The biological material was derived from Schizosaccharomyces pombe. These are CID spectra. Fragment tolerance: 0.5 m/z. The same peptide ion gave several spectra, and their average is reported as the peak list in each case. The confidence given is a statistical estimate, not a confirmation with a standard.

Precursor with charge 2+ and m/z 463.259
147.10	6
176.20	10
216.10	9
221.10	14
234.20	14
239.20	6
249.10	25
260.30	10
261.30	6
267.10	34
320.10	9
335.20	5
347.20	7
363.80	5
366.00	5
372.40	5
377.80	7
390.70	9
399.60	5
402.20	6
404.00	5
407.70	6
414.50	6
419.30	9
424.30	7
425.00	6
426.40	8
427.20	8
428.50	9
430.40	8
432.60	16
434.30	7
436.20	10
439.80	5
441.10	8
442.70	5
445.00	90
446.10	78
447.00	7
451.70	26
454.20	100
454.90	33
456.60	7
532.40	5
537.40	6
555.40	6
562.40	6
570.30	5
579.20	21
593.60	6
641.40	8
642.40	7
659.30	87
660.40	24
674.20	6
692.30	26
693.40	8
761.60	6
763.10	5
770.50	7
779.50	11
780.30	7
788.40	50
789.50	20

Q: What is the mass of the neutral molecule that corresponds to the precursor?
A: Multiplying (m/z − 1.00728) by 2 gives a neutral mass of 924.503 Da.

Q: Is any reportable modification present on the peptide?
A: Modifications to report: none.

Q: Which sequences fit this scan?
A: HEAQLLSK
Confidence in the match: secure, 98%
Other candidates: none

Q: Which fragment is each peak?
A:
  454.20 prec-H2O^2
  659.30 y6
  788.40 y7
  267.10 b2
  692.30 b6
  249.10 b2-H2O
  660.40 y6 M+1
  579.20 b5
  789.50 y7 M+1
  234.20 y2
  779.50 b7
  320.10 b3-H2O
  216.10 y2-H2O
  641.40 y6-H2O
  693.40 b6 M+1
  347.20 y3
  147.10 y1
  570.30 y5-H2O

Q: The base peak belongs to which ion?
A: The ion at m/z 454.20 is prec-H2O^2, corresponding to the whole peptide after loss of water.

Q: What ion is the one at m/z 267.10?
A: m/z 267.10 is identified as b2, representing the first 2 residues (HE), charge 1+.